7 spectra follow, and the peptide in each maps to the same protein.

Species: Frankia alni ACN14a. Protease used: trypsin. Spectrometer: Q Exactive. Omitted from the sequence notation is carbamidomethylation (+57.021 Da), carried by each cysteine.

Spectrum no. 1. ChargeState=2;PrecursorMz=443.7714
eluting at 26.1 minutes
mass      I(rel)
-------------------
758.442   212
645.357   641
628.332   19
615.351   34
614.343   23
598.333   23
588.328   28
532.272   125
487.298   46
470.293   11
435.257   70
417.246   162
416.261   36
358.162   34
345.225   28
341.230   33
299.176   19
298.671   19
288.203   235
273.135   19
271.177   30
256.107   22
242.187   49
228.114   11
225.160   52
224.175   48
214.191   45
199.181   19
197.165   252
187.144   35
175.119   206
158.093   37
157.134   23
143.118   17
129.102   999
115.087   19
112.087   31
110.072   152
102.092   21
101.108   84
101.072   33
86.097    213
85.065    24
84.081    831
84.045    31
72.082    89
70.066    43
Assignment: KILDEIR
Assignment confidence: 99%
Peak annotations: 84.045 (imm. E-18), 84.081 (imm. K-17), 86.097 (imm. L/I), 101.108 (a1), 112.087 (imm. R-17), 158.093 (y1-17), 175.119 (y1), 214.191 (a2), 224.175 (b2-18), 225.160 (b2-17), 242.187 (b2), 271.177 (y2-17), 288.203 (y2), 358.162 (int LDE), 417.246 (y3), 435.257 (precursor-17^2), 470.293 (b4), 532.272 (y4), 628.332 (y5-17), 645.357 (y5), 758.442 (y6)

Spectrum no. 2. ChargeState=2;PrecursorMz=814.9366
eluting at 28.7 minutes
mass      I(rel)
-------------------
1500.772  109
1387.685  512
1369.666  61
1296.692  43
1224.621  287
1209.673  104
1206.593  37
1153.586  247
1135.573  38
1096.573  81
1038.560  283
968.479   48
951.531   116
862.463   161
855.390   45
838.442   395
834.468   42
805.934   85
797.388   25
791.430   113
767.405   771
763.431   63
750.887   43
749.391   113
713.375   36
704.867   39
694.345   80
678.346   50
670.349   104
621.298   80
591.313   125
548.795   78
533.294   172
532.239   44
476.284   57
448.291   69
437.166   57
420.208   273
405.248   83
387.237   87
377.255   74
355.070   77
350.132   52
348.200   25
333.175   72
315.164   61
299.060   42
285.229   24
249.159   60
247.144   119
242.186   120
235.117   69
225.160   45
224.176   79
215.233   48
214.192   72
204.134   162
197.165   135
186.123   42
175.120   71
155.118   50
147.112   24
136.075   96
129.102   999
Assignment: KIYADSIAPHLSEGK
Assignment confidence: 99%
Peak annotations: 129.102 (y1-18), 136.075 (imm. Y), 147.112 (y1), 186.123 (y2-18), 204.134 (y2), 214.192 (a2), 224.176 (b2-18), 225.160 (b2-17), 235.117 (int PH), 242.186 (b2), 315.164 (y3-18), 333.175 (y3), 348.200 (int PHL), 350.132 (int YAD), 377.255 (a3), 387.237 (b3-18), 405.248 (b3), 420.208 (y4), 437.166 (int YADS), 448.291 (a4), 476.284 (b4), 533.294 (y5), 548.795 (b10^2), 591.313 (b5), 621.298 (int PHLSEG), 670.349 (y6), 678.346 (b6), 694.345 (y13^2), 704.867 (b13-17^2), 713.375 (b13^2), 749.391 (y7-18), 750.887 (y14^2), 763.431 (a7), 767.405 (y7), 791.430 (b7), 805.934 (precursor-18^2), 834.468 (a8), 838.442 (y8), 862.463 (b8), 951.531 (y9), 1038.560 (y10), 1096.573 (b10), 1135.573 (y11-18), 1153.586 (y11), 1209.673 (b11), 1224.621 (y12), 1296.692 (b12), 1369.666 (y13-18), 1387.685 (y13), 1500.772 (y14)

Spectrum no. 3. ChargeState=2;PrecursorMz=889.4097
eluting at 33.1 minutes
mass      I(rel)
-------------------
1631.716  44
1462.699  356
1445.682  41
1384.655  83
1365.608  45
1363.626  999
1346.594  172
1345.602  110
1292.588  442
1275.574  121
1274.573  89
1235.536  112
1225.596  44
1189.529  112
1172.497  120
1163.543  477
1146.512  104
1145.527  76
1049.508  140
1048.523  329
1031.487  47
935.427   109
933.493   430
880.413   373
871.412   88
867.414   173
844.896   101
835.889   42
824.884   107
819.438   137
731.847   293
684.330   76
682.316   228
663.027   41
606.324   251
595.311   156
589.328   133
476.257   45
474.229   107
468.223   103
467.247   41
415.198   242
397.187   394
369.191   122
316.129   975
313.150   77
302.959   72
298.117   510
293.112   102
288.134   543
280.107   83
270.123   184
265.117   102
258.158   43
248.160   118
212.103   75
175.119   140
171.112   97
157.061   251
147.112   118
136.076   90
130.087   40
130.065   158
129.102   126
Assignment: EWVAEDDNGRPNFTK
Assignment confidence: 99%
Peak annotations: 129.102 (y1-18), 130.087 (y1-17), 147.112 (y1), 171.112 (int VA), 212.103 (int PN), 248.160 (y2), 288.134 (a2), 298.117 (b2-18), 316.129 (b2), 397.187 (b3-18), 415.198 (b3), 467.247 (y8^2), 468.223 (b4-18), 606.324 (y5), 682.316 (y12^2), 731.847 (y13^2), 819.438 (y7), 824.884 (y14^2), 880.413 (precursor-18^2), 933.493 (y8), 1031.487 (y9-17), 1048.523 (y9), 1145.527 (y10-18), 1146.512 (y10-17), 1163.543 (y10), 1172.497 (b10), 1274.573 (y11-18), 1275.574 (y11-17), 1292.588 (y11), 1345.602 (y12-18), 1346.594 (y12-17), 1363.626 (y12), 1445.682 (y13-17), 1462.699 (y13), 1631.716 (b14)

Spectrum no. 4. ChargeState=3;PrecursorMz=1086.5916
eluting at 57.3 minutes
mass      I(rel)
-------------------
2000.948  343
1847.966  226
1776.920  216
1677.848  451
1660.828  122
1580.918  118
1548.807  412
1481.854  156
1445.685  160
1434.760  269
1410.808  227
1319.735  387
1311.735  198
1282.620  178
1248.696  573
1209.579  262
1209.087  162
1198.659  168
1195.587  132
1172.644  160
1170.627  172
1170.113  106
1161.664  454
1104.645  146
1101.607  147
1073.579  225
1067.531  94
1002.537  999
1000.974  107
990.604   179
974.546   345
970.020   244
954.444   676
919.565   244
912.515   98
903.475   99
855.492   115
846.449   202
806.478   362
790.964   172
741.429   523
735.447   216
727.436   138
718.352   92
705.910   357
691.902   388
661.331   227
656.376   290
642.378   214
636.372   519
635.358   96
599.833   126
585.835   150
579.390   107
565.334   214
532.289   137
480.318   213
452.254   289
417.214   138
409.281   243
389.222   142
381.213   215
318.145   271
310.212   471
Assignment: RVFEEGKGVPVLVAVENDASGNALAVALAYAK
Assignment confidence: 99%
Peak annotations: 310.212 (int PVL), 381.213 (y3), 409.281 (int VPVL), 452.254 (y4), 480.318 (int PVLVA), 532.289 (b4), 565.334 (y5), 579.390 (int PVLVAV), 599.833 (b11^2), 636.372 (y6), 656.376 (b12^2), 661.331 (b5), 705.910 (b13^2), 718.352 (b6), 735.447 (y7), 741.429 (b14^2), 790.964 (b15^2), 806.478 (y8), 846.449 (b7), 855.492 (b16^2), 903.475 (b8), 912.515 (b17^2), 919.565 (y9), 970.020 (b18^2), 974.546 (a9), 990.604 (y10), 1002.537 (b9), 1104.645 (y11), 1161.664 (y12), 1170.113 (b23^2), 1198.659 (b11), 1248.696 (y13), 1311.735 (b12), 1319.735 (y14), 1410.808 (b13), 1434.760 (y15), 1481.854 (b14), 1548.807 (y16), 1580.918 (b15), 1660.828 (y17-17), 1677.848 (y17), 1776.920 (y18), 1847.966 (y19)

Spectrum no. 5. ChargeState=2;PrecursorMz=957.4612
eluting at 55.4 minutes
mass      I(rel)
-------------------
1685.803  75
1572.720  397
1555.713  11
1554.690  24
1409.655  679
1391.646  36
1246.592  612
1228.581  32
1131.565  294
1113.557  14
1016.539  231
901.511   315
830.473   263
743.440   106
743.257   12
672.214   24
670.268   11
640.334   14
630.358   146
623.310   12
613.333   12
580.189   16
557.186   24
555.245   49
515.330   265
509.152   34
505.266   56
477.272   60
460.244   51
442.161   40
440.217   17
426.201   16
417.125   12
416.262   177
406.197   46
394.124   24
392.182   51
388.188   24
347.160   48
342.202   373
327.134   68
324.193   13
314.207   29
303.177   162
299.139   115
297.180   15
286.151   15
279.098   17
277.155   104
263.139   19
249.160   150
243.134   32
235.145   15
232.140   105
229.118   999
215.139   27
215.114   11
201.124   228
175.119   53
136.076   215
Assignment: VEIYYDDDASLDVLAGR
Assignment confidence: 99%
Peak annotations: 136.076 (imm. Y), 175.119 (y1), 201.124 (a2), 215.114 (y2-17), 215.139 (int EI-28), 229.118 (b2), 232.140 (y2), 243.134 (int EI), 249.160 (int IY-28), 277.155 (int IY), 279.098 (int YD), 286.151 (y3-17), 299.139 (int YY-28), 303.177 (y3), 314.207 (a3), 324.193 (b3-18), 327.134 (int YY), 342.202 (b3), 388.188 (int EIY-18), 394.124 (int YDD), 406.197 (int EIY), 416.262 (y4), 417.125 (int DDDA), 440.217 (int IYY), 442.161 (int YYD), 477.272 (a4), 505.266 (b4), 509.152 (int YDDD), 515.330 (y5), 555.245 (int IYYD), 557.186 (int YYDD), 613.333 (y6-17), 630.358 (y6), 743.440 (y7), 830.473 (y8), 901.511 (y9), 1016.539 (y10), 1113.557 (y11-18), 1131.565 (y11), 1228.581 (y12-18), 1246.592 (y12), 1391.646 (y13-18), 1409.655 (y13), 1572.720 (y14), 1685.803 (y15)

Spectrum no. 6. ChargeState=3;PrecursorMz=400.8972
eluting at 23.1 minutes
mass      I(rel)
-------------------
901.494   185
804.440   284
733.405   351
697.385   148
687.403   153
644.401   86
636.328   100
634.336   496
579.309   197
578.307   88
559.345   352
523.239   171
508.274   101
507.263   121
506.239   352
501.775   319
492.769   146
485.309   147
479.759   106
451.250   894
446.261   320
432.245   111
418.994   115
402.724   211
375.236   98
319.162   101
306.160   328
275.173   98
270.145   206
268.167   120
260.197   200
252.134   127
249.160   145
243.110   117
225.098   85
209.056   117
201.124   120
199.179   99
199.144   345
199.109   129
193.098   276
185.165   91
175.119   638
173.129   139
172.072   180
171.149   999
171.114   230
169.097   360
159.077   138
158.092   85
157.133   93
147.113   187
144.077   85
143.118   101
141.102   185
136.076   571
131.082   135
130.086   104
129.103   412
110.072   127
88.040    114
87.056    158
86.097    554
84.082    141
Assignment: VVTPAVKAEMR
Assignment confidence: 99%
Peak annotations: 84.082 (imm. K-17), 141.102 (int PA-28), 143.118 (int AV-28), 158.092 (y1-17), 169.097 (int PA), 171.114 (int AV), 171.149 (a2), 173.129 (int VT-28), 175.119 (y1), 199.109 (int TP), 199.144 (b2), 201.124 (int VT), 252.134 (int TPA-18), 268.167 (int PAV), 270.145 (int TPA), 306.160 (y2), 375.236 (b8-17^2), 402.724 (y7^2), 451.250 (y8^2), 492.769 (y9-18^2), 501.775 (y9^2), 506.239 (y4), 634.336 (y5), 733.405 (y6), 804.440 (y7), 901.494 (y8)

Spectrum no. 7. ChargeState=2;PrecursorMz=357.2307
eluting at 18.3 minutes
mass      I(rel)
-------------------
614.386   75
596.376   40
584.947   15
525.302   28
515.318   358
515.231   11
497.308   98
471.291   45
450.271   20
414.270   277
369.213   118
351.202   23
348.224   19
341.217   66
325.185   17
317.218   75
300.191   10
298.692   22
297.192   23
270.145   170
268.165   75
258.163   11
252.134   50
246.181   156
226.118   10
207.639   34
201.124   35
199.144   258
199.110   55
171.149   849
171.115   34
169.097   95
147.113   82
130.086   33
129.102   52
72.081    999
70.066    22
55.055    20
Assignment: VVTPAVK
Assignment confidence: 99%
Peak annotations: 70.066 (imm. P), 72.081 (imm. V), 129.102 (y1-18), 130.086 (y1-17), 147.113 (y1), 169.097 (int PA), 171.149 (a2), 199.144 (b2), 201.124 (int VT), 207.639 (y4^2), 246.181 (y2), 252.134 (int TPA-18), 258.163 (y5^2), 268.165 (int PAV), 270.145 (int TPA), 298.692 (y6-18^2), 300.191 (b3), 317.218 (y3), 348.224 (precursor-18^2), 369.213 (int VTPA), 414.270 (y4), 450.271 (b5-18), 497.308 (y5-18), 515.318 (y5), 596.376 (y6-18), 614.386 (y6)

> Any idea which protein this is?
Ketol-acid reductoisomerase (NADP(+)) (ilvC, Q0RDI8).

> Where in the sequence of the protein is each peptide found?
VEIYYDDDASLDVLAGR (2-18), KIYADSIAPHLSEGK (88-102), RVFEEGKGVPVLVAVENDASGNALAVALAYAK (139-170), VVTPAVK (266-272), VVTPAVKAEMR (266-276), KILDEIR (277-283), EWVAEDDNGRPNFTK (290-304).

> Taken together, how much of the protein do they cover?
That is 97 of 330 residues, so 29%.